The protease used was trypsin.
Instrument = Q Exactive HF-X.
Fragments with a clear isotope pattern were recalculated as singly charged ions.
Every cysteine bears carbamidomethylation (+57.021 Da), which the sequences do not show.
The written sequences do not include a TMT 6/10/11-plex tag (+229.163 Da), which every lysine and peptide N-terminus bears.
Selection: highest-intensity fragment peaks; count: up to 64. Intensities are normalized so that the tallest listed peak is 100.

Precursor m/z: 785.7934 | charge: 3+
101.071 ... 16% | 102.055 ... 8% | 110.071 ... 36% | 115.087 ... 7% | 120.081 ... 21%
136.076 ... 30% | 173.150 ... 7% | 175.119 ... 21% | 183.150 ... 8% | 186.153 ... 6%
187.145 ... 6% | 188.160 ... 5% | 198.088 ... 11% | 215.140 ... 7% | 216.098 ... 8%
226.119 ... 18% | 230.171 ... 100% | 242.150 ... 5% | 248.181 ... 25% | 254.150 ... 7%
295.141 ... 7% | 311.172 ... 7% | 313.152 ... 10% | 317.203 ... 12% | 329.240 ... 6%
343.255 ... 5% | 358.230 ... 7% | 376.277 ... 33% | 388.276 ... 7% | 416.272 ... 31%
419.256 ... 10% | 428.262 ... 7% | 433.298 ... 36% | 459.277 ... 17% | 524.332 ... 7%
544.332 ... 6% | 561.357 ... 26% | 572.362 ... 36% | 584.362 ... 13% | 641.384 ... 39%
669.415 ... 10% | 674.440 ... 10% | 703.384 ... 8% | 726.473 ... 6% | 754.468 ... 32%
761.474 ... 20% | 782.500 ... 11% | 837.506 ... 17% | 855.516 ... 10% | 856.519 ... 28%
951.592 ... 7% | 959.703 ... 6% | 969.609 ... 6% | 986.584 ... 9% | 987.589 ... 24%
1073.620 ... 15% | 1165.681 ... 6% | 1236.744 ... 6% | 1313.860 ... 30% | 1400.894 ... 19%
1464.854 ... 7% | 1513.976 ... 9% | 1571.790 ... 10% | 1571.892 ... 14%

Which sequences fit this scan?
SVPAGLTLQSVSPQSLQGK - 99%

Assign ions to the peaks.
immonium Q 101.07
internal PAG 226.12
tag ion 230.17
internal AGL 242.15
internal SPQ-18 295.14
internal SPQ 313.15
b1 317.20
y1 376.28
a2 388.28
b2 416.27
y2 433.30
y3-17 544.33
y3 561.36
b4 584.36
b5 641.38
y4 674.44
a6 726.47
b6 754.47
y5 761.47
b7-18 837.51
b7 855.52
y7 986.58
y8 1073.62
b10-18 1165.68

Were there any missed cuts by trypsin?
There are none.

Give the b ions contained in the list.
b1, b2, b4, b5, b6 and b7.